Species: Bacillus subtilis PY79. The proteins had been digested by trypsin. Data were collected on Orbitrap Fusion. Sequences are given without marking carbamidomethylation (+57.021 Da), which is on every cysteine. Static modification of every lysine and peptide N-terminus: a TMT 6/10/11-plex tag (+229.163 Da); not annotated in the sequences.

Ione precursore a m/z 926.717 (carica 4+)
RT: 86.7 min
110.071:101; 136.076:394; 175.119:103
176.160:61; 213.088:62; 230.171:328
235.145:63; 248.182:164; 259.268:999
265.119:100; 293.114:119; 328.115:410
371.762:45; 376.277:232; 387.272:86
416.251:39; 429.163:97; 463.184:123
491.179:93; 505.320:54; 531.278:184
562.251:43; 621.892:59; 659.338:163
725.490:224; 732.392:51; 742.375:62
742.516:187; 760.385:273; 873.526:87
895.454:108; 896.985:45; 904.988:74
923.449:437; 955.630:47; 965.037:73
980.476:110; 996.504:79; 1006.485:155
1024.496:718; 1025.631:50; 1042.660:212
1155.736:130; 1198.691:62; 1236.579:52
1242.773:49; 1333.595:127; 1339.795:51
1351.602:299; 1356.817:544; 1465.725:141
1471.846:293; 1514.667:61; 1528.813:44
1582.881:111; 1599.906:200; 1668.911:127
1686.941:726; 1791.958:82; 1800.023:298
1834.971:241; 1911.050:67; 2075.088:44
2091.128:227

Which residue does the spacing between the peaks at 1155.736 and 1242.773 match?
With a residue mass of 87.032, serine (S) matches the gap of 87.037.

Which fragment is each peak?
immonium Y 136.076; internal PD 213.088; cleaved tag 230.171; internal TY 265.119; internal YE 293.114; internal PDD 328.115; y4 2+ 371.762; y1 376.277; b1 416.251; internal TPDD 429.163; internal PDDY 491.179; y9 2+ 621.892; y4-NH3 725.490; b4-NH3 742.375; y4 742.516; y6 955.630; y15 2+ 965.037; b6-NH3 1006.485; y7-NH3 1025.631; y7 1042.660; y8 1155.736; y9 1242.773; b9-NH3 1333.595; y10-NH3 1339.795; y10 1356.817; y11 1471.846; y12-NH3 1582.881; y12 1599.906; y13 1686.941; y14 1800.023; y15-H2O 1911.050; y16-NH3 2075.088

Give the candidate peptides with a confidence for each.
WNQTYTPDDYVYEISQDNSLSNVPLRK
Estimated probability: 90%

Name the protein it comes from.
serine-type D-Ala-D-Ala carboxypeptidase (SC09_Contig28orf00346, A0A0D1JCS4), residues 63 to 89.

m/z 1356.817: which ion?
m/z 1356.817 is identified as y10, representing the last 10 residues (NSLSNVPLRK), charge 1+.

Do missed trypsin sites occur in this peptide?
The peptide has 1, after R26.

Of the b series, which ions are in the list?
b1.